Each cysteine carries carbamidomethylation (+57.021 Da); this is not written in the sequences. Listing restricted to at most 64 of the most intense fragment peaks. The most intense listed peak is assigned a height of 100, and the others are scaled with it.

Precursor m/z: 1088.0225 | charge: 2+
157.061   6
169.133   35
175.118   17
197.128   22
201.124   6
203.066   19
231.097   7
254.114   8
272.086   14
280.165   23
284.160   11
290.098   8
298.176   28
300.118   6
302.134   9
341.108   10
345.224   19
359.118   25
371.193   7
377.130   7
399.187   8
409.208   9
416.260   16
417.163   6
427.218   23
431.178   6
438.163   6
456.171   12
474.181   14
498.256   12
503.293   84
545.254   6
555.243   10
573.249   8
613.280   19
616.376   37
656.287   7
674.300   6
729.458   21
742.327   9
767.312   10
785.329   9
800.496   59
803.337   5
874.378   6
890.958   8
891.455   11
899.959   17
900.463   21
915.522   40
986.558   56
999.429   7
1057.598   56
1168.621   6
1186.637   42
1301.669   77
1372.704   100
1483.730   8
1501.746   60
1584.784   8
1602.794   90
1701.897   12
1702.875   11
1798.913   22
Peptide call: SDSSPVTEADEAADALISAGLR - confident
Calculated mass: 2174.0339 Da
Precursor error: -1.6 ppm
Explained intensity: 92%
Bond coverage: 19 of 21
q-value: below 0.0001
Protein: 3'(2'),5'-bisphosphate nucleotidase CysQ (cysQ, Q5LWI1)
Location: 36-57
Neutral mass: 2174.030 Da
Peak identities: 169.133 int(PV-28), 175.118 y1, 197.128 int(PV), 201.124 int(VT), 203.066 b2, 231.097 int(TE), 272.086 b3-18, 280.165 int(PVT-18), 284.160 int(SPV), 290.098 b3, 298.176 int(PVT), 302.134 int(TEA), 345.224 y3, 359.118 b4-18, 371.193 int(SSPV), 377.130 b4, 416.260 y4, 417.163 int(TEAD), 427.218 int(PVTE), 456.171 b5-18, 474.181 b5, 498.256 int(PVTEA), 503.293 y5, 545.254 a6, 555.243 b6-18, 573.249 b6, 613.280 int(PVTEAD), 616.376 y6, 656.287 b7-18, 674.300 b7, 729.458 y7, 785.329 b8-18, 800.496 y8, 803.337 b8, 874.378 b9, 890.958 y18-18^2, 891.455 y18-17^2, 899.959 y18^2, 900.463 y18^2+i, 915.522 y9, 986.558 y10, 1057.598 y11, 1168.621 y12-18, 1186.637 y12, 1301.669 y13, 1372.704 y14, 1483.730 y15-18, 1501.746 y15, 1584.784 y16-18, 1602.794 y16, 1798.913 y18

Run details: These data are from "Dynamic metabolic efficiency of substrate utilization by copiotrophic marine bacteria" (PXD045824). Species in the dataset: Alteromonas macleodii and Ruegeria pomeroyi DSS-3. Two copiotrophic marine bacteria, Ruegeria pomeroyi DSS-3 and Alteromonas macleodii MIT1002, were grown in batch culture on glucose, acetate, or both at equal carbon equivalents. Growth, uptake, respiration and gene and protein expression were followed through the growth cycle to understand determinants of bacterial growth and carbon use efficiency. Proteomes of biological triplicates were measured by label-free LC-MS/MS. The digesting enzyme was trypsin. Instrument = Orbitrap Fusion.